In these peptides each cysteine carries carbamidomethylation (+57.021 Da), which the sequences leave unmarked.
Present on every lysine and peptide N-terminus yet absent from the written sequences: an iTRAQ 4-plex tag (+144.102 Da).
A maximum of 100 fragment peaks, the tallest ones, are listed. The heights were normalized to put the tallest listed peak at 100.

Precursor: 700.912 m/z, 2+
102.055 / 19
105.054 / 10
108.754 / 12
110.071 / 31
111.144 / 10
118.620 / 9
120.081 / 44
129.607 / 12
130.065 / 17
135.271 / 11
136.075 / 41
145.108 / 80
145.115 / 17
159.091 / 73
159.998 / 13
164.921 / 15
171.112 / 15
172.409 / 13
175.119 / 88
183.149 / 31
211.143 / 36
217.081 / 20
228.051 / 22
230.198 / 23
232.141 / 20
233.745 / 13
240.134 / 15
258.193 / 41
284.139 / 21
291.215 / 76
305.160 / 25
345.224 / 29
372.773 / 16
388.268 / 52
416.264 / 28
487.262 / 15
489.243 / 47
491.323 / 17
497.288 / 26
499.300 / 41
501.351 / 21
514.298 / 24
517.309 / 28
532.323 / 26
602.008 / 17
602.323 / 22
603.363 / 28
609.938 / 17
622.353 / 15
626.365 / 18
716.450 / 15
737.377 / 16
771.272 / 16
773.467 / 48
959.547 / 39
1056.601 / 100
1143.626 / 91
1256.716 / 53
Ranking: {"LSPWGLAPLFR": "confident"}
Elemental formula: C66[13C]3H105N16[15N]O14
Calculated monoisotopic mass: 1399.8098 Da
Share of listed intensity explained: 43%
Bonds covered: 8 of 10
From protein: Proline-rich protein 14 (Prr14, Q7TPN9)
Location: 271-281
Protein's organism: Mus musculus
Residues the ladder does not order: P8-F10
Ions assigned: 1056.601: y9; 1143.626: y10; 175.119: y1; 145.108: whole tag; 159.091: imm. W; 773.467: y7; 120.081: imm. F; 258.193: b1; 959.547: y8; 345.224: b2; 603.363: y5; 532.323: y4; 305.160: y2-NH3; 230.198: a1; 716.450: y6

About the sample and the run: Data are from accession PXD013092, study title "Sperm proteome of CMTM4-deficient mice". Source species: Mus musculus. The protein sample was treated with trypsin for digestion. Acquired on Q Exactive.